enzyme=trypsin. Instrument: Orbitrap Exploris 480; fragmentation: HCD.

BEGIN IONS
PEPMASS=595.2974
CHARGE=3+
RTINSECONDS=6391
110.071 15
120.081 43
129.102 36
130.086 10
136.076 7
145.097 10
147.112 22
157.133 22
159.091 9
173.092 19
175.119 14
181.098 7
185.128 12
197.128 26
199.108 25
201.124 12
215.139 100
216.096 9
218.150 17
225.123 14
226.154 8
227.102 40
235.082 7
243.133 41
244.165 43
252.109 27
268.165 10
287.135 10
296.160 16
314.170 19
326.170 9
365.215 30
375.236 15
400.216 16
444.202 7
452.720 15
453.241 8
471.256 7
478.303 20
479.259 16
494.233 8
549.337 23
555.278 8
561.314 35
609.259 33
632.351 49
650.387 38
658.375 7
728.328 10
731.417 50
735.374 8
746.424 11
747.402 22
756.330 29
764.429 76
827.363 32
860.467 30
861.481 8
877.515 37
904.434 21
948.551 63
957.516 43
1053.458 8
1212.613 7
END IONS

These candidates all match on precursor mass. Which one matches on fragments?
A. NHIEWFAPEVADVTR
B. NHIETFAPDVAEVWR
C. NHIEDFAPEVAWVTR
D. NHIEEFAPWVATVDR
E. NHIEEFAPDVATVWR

C
b and y ion matches: 6 for A, 3 for B, 14 for C, 3 for D and 7 for E.

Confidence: 0.99
Fragment matches: 110.071 (immonium H) | 120.081 (immonium F) | 159.091 (immonium W) | 175.119 (y1+) | 235.082 (b2-NH3+) | 252.109 (b2+) | 326.170 (int. PEV) | 375.236 (y3+) | 479.259 (y8++) | 494.233 (b4+) | 561.314 (y4+) | 609.259 (b5+) | 632.351 (y5+) | 731.417 (y6+) | 756.330 (b6+) | 827.363 (b7+) | 860.467 (y7+) | 957.516 (y8+) | 1053.458 (b9+)
Apparently also in the isolation window: ELALNTALFAK (2+), giving 147.112 (y1+) | 218.150 (y2+) | 243.133 (b2+) | 314.170 (b3+) | 365.215 (y3+) | 478.303 (y4+) | 549.337 (y5+) | 650.387 (y6+) | 764.429 (y7+) | 877.515 (y8+) | 948.551 (y9+)